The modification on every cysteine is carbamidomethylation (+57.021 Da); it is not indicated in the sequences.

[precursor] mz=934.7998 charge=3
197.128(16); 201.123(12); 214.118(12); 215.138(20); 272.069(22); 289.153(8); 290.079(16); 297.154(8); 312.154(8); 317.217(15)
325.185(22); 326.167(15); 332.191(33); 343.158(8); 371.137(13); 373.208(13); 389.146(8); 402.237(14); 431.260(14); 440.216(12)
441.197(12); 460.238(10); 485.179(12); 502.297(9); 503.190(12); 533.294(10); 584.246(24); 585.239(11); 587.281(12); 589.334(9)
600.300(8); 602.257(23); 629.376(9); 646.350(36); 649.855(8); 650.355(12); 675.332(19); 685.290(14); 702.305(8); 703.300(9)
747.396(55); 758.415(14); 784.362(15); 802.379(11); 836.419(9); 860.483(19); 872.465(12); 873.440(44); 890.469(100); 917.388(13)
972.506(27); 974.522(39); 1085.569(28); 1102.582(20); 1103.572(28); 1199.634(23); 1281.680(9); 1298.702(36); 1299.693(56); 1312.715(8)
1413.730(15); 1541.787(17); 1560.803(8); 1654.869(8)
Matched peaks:
ion	m/z
y3	332.191
y4	431.260
y5	502.297
y6	589.334
y7	646.350
y8	747.396
y9	860.483
y10	974.522
y11	1103.572
y13	1299.693
y13++	650.355
y14	1413.730
y15	1560.803
b2	290.079
b3	389.146
b4	503.190
b5	602.257
b6	703.300
b7	802.379
b8	917.388
y11-H2O	1085.569
y13-H2O	1281.680
y16-NH3++	836.419
b2-H2O	272.069
b3-H2O	371.137
b4-H2O	485.179
b5-H2O	584.246
b5-NH3	585.239
b6-H2O	685.290
b7-H2O	784.362
internal PV	197.128
internal VT	201.123
internal VN	214.118
internal LT	215.138
internal VDP	312.154
internal PVQ	325.185
internal PVQ[+0.9840]	326.167
internal VQ[+0.9840]N	343.158
internal DPVQ	440.216
Candidate: ECVNVTVDPVQFNPVQ[+0.9840]NLTGSAVGQK as its M+1 isotope - 60%; else ECVNVTVDPVQ[+0.9840]FNPVQNLTGSAVGQK as its M+1 isotope - 25%; else ECVNVTVDPVQ[+0.9840]FN[+0.9840]PVQNLTGSAVGQK - 5%
Measured neutral mass: 2801.378 Da (M+1 peak)

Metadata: Proteins were digested with trypsin. Acquisition: HCD on Q Exactive Plus.